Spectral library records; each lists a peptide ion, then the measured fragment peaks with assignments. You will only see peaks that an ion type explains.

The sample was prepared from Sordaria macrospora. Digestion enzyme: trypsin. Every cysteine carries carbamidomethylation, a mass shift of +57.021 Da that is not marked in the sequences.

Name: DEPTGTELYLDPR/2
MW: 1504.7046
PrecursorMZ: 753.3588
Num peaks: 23
171.112 4 PT-CO internal
175.118 5 y1
181.097 1 PT-H2O internal
199.107 5 PT internal
217.082 7 a2
245.076 5 b2
254.161 1 y2-H2O
255.145 2 y2-NH3
272.171 100 y2
357.176 2 PTGT internal
387.198 1 y3
486.220 4 PTGTE internal
500.282 2 y4
599.304 4 PTGTEL internal
631.328 2 y11++
663.348 6 y5
744.355 2 parent-H2O++
776.430 6 y6
905.472 6 y7
1006.522 4 y8
1063.538 11 y9
1164.593 7 y10
1261.643 6 y11
Chance of being right: 0.99

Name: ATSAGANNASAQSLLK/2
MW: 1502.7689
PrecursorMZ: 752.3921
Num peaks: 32
129.102 6 y1-H2O
130.086 6 y1-NH3
145.097 15 a2
147.112 19 y1
155.081 14 b2-H2O
159.076 7 SA internal
173.092 19 b2
200.103 5 AQ internal
216.097 14 QS internal
242.113 49 b3-H2O
260.125 6 b3
260.197 18 y2
269.124 7 SAQ-H2O internal
287.133 10 SAQ internal
313.149 25 b4-H2O
370.172 12 b5-H2O
373.279 9 y3
388.181 5 b5
441.208 10 b6-H2O
460.313 25 y4
588.373 16 y5
659.410 33 y6
746.440 84 y7
817.476 57 y8
931.518 49 y9
1028.543 13 y10-NH3
1045.563 84 y10
1099.566 7 y11-NH3
1116.598 33 y11
1173.620 100 y12
1244.657 16 y13
1331.693 20 y14
Chance of being right: 0.99

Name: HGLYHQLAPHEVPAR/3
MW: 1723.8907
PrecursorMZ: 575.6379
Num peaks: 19
136.075 8 imm. Y
175.119 14 y1
195.087 23 b2
207.124 6 PH-CO internal
235.119 14 PH internal
290.160 7 b3-H2O
301.129 5 YH internal
308.170 7 b3
326.181 5 y3-NH3
343.208 13 y3
425.221 6 b7++
442.277 24 y4
471.233 13 b4
571.319 32 y5
608.292 25 b5
708.376 43 y6
736.353 57 b6
805.430 100 y7
876.463 29 y8
Chance of being right: 0.99

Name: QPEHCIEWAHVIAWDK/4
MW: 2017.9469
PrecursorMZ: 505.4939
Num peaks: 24
147.113 48 y1
159.091 78 imm. W
208.108 19 b2-H2O
209.094 20 b2-NH3
262.139 56 y2
337.150 15 b3-H2O
448.218 42 y3
474.209 29 b4-H2O
475.196 32 b4-NH3
501.240 19 parent-NH3++++
519.255 74 y4
632.340 100 y5
634.237 37 b5-H2O
635.223 41 b5-NH3
636.270 17 b10-NH3++
731.407 72 y6
868.464 85 y7
876.370 40 b7-H2O
877.353 31 b7-NH3
939.511 34 y8
1133.483 99 b9-H2O
1236.610 43 y10-H2O
1270.530 77 b10-H2O
1369.603 25 b11-H2O
Chance of being right: 0.99

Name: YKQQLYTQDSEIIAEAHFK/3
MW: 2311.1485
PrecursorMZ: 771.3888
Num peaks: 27
199.071 4 SE-H2O internal
217.081 9 SE internal
243.134 10 EI internal
292.165 12 b2
294.181 9 y2
345.139 9 TQD internal
370.207 8 QQL internal
420.224 5 b3
431.239 21 y3
502.278 22 y4
508.203 5 YTQD internal
631.317 21 y5
644.336 9 b5-NH3
661.362 13 b5
702.356 88 y6
807.411 4 b6-NH3
815.442 100 y7
824.433 13 b6
928.527 38 y8
1057.557 13 y9
1144.604 18 y10
1259.620 21 y11
1366.616 7 b11-H2O
1367.589 5 b11-NH3
1384.638 27 b11
1488.725 6 y13
1497.716 8 b12
Chance of being right: 0.99

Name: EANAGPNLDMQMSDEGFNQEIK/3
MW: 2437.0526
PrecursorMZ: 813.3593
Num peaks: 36
183.076 10 b2-H2O
203.066 11 SD internal
212.102 16 PN internal
219.079 9 MS internal
260.107 15 MQ internal
260.196 13 y2
269.124 11 GPN internal
297.119 36 b3-H2O
315.130 16 b3
368.156 13 b4-H2O
371.230 14 y3-H2O
372.151 10 NQE internal
375.131 11 DMQ internal
386.165 9 b4
389.239 9 y3
440.214 25 PNLD internal
443.189 7 b5
500.273 7 y4-NH3
517.295 14 y4
631.341 41 y5
699.307 10 PNLDMQ internal
749.354 8 b8-H2O
750.343 22 b8-NH3
778.416 20 y6
835.425 90 y7
882.392 38 b9
946.456 15 y8-H2O
964.472 46 y8
996.401 8 b10-NH3
1079.497 30 y9
1124.461 12 b11-NH3
1141.484 18 b11
1149.500 10 y10-NH3
1166.523 100 y10
1280.542 10 y11-NH3
1297.574 57 y11
Chance of being right: 0.99